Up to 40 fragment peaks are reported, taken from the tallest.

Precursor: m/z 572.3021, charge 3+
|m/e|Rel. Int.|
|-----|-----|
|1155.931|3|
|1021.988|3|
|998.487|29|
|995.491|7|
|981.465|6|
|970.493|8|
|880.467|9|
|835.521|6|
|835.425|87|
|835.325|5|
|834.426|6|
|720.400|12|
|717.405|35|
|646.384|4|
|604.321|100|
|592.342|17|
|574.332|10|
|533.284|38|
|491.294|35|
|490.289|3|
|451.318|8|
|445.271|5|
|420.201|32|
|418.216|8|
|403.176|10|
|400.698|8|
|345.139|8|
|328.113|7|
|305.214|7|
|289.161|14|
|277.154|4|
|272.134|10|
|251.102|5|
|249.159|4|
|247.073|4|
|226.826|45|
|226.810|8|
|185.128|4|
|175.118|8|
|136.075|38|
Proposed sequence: [TMTpro]-WTQDYIAIMGGR
Confidence: 99%
Next best: nothing close
Formula: C71[13C]7H120N18[15N]2O21S
Mass error: +0.7 ppm
Explained intensity: 80%
Cleavages seen: 10 of 11
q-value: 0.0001
Precursor neutral mass: 1713.884 Da
Peaks accounted for: 175.118 (y1) | 289.161 (y3) | 420.201 (y4) | 533.284 (y5) | 604.321 (y6) | 717.405 (y7) | 880.467 (y8) | 995.491 (y9) | 491.294 (b1) | 592.342 (b2) | 720.400 (b3) | 835.425 (b4) | 998.487 (b5) | 272.134 (y3-NH3) | 403.176 (y4-NH3) | 574.332 (b2-H2O) | 981.465 (b5-NH3) | 970.493 (a5) | 185.128 (int(IA)) | 249.159 (int(YI-CO)) | 277.154 (int(YI)) | 345.139 (int(TQD)) | 136.075 (immonium Y) | 305.214 (whole tag)

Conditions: Proteins were subjected to digestion with trypsin. Instrument for these spectra: Orbitrap Fusion Lumos.